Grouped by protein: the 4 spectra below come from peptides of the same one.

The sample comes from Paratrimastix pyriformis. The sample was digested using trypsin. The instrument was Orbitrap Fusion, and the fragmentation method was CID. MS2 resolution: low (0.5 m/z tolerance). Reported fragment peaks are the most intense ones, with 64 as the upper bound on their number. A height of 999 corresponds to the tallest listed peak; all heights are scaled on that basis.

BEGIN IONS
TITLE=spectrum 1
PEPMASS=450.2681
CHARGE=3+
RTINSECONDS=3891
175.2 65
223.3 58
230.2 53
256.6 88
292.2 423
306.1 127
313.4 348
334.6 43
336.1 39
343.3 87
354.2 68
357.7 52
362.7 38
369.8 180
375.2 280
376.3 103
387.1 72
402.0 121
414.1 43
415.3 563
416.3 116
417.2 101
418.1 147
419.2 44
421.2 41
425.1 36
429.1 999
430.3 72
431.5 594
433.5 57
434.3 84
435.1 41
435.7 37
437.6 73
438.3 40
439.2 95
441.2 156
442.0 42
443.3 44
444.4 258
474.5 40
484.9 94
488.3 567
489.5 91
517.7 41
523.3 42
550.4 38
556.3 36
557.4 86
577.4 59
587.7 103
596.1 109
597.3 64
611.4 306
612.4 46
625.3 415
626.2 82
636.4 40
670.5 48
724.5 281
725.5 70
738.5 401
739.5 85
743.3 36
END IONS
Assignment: [TMT6plex]-ANPVLHIAER
Posterior probability: 99%
Fragment matches:
- 175.2: y1
- 313.4: y5++
- 362.7: b5++
- 369.8: y6++
- 375.2: y3
- 376.3: y3 isotope
- 415.3: b2
- 416.3: b2 isotope
- 431.5: b6++
- 444.4: precursor-H2O+++
- 488.3: y4
- 523.3: b8++
- 611.4: b4
- 612.4: b4 isotope
- 625.3: y5
- 626.2: y5 isotope
- 724.5: b5
- 725.5: b5 isotope
- 738.5: y6
- 739.5: y6 isotope

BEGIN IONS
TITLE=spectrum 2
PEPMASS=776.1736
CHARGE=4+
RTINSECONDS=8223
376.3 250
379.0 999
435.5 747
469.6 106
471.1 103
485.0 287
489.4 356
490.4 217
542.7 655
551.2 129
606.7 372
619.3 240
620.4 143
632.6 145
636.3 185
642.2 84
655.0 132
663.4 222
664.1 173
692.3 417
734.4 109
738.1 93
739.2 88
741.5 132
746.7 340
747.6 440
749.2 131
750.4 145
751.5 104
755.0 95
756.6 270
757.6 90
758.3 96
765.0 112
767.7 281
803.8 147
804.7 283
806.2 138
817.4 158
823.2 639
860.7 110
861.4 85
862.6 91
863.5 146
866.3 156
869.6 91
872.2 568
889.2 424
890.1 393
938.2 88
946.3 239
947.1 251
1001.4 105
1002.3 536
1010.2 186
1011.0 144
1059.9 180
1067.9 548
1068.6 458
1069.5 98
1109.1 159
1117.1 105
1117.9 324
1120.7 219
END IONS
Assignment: [TMT6plex]-IFEHLVDQNGIDLDREDINFIK[TMT6plex]
Posterior probability: 99%
Fragment matches:
- 376.3: y1
- 379.0: b4++
- 435.5: b5++
- 485.0: b6++
- 489.4: y2
- 542.7: b7++
- 606.7: b8++
- 619.3: b3
- 632.6: y8++
- 636.3: y3
- 663.4: b9++
- 692.3: b10++
- 746.7: y10++
- 750.4: y4
- 756.6: b4
- 757.6: b4 isotope
- 803.8: y11++
- 806.2: b12++
- 860.7: y12++
- 862.6: b13++
- 863.5: y5
- 869.6: b5
- 889.2: y13++
- 946.3: y14++
- 1010.2: y15++
- 1067.9: y16++
- 1117.1: y17++

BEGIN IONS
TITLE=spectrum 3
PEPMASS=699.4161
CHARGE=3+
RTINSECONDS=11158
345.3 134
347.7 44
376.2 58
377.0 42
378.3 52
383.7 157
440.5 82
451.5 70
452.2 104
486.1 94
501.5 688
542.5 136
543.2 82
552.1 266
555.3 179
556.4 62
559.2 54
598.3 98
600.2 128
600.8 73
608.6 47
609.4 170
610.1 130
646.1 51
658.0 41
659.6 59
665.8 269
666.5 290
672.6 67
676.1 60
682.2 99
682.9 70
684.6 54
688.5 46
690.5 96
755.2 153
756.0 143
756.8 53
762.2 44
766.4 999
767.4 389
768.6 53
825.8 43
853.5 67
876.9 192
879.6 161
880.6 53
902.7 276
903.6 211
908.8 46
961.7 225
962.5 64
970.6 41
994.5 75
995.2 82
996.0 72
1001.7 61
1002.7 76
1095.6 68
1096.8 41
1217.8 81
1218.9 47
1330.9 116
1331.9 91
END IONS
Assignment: [TMT6plex]-IDLALFVTDLPNPIGLR
Posterior probability: 99%
Fragment matches:
- 345.3: y3
- 383.7: y7++
- 501.5: b7++
- 552.1: b8++
- 555.3: y5
- 556.4: y5 isotope
- 598.3: y11++
- 609.4: b9++
- 665.8: b10++
- 766.4: y7
- 767.4: y7 isotope
- 876.9: b14++
- 879.6: y8
- 880.6: y8 isotope
- 902.7: b6
- 961.7: b16++
- 994.5: y9
- 1001.7: b7
- 1095.6: y10
- 1096.8: y10 isotope
- 1217.8: b9
- 1218.9: b9 isotope
- 1330.9: b10
- 1331.9: b10 isotope

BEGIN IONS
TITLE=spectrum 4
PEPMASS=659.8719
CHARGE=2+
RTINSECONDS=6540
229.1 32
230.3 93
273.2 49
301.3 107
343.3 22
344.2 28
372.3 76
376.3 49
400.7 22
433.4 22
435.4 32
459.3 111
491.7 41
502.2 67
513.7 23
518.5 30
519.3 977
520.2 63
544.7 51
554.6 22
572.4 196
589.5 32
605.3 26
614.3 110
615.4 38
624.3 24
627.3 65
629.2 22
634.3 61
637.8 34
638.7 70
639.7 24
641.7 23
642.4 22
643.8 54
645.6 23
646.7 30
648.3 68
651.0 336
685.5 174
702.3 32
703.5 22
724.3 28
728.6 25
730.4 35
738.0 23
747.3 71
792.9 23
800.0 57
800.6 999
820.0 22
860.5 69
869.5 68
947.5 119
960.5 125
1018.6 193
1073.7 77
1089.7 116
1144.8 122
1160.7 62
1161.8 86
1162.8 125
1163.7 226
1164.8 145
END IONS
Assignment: [TMT6plex]-AASLLDC[Carbamidomethyl]LAR
Posterior probability: 99%
Fragment matches:
- 229.1: y2-NH3
- 273.2: a1
- 301.3: b1
- 344.2: a2
- 372.3: b2
- 459.3: b3
- 502.2: y4-NH3
- 519.3: y4
- 520.2: y4 isotope
- 572.4: b4
- 634.3: y5
- 651.0: precursor-H2O++
- 685.5: b5
- 730.4: y6-NH3
- 800.6: b6
- 860.5: y7
- 947.5: y8
- 960.5: b7
- 1018.6: y9
- 1073.7: b8
- 1144.8: b9

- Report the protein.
  Deoxynucleoside triphosphate triphosphohydrolase SAMHD1 (PAPYR_517, A0ABQ8UY94).

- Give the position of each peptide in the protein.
  IFEHLVDQNGIDLDREDINFIK (164-185), ANPVLHIAER (325-334), IDLALFVTDLPNPIGLR (1170-1186), AASLLDCLAR (1276-1285).

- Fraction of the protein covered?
  Residue count: 59 covered of 1389 total (4%).